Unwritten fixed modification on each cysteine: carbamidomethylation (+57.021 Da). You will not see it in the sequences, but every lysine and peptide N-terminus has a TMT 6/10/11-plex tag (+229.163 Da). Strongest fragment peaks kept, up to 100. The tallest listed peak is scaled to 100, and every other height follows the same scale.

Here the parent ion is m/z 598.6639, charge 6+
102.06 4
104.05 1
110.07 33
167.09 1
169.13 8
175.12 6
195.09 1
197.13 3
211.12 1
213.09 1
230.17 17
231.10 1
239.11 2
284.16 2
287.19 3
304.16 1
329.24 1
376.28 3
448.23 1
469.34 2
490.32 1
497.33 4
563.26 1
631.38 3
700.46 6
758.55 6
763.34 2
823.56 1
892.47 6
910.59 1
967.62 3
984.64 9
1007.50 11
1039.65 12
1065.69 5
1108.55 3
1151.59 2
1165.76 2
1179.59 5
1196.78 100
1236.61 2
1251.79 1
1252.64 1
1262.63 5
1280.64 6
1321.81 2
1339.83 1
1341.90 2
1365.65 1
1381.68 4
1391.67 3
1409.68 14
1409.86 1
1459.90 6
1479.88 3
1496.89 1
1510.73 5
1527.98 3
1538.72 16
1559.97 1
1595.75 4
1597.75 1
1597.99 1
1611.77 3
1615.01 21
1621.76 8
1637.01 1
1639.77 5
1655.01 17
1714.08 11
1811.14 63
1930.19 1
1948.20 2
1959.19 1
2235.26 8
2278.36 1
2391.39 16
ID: VYREDDTATEETHPVSWKPEIIKR
How sure: 99%
Not ruled out: none in contention
Monoisotopic mass: 3585.9400 Da | Error: -0.1 ppm | Intensity explained: 58% | Bonds covered: 17 of 23 | Protein: Pleiotropic regulator 1 (PLRG1, O43660) | Species: Homo sapiens | Residues the ladder does not order: Y2-D5, P19-E20, I21-K23
Assigned peaks: imm(E) at 102.06 | imm(H) at 110.07 | int(PV-CO) at 169.13 | y1 at 175.12 | int(PV) at 197.13 | int(TH-CO) at 211.12 | int(TE-H2O) at 213.09 | whole tag at 230.17 | int(TE) at 231.10 | int(TH) at 239.11 | int(PVS) at 284.16 | b1 at 329.24 | b3-NH3 at 631.38 | y4 at 758.55 | b5 at 892.47 | y6-NH3 at 967.62 | y6 at 984.64 | b6 at 1007.50 | b7 at 1108.55 | a8 at 1151.59 | b8 at 1179.59 | a9 at 1252.64 | b9-H2O at 1262.63 | b9 at 1280.64 | y7 at 1341.90 | a10 at 1381.68 | b10-H2O at 1391.67 | b10 at 1409.68 | a11 at 1510.73 | y8 at 1527.98 | b11 at 1538.72 | y9-NH3 at 1597.99 | a12 at 1611.77 | y9 at 1615.01 | b12-H2O at 1621.76 | b12 at 1639.77 | y10 at 1714.08 | y11 at 1811.14 | y12-H2O at 1930.19 | y12 at 1948.20

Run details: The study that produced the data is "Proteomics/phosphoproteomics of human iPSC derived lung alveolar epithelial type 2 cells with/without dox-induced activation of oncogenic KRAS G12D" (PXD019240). The material is from Homo sapiens. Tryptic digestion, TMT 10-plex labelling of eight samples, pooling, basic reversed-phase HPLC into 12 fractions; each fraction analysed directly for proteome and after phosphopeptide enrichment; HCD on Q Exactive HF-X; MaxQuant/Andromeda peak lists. Protease used: trypsin. Acquired on Q Exactive HF-X. Fragment peaks have been charge-reduced to 1+ wherever their charge could be determined.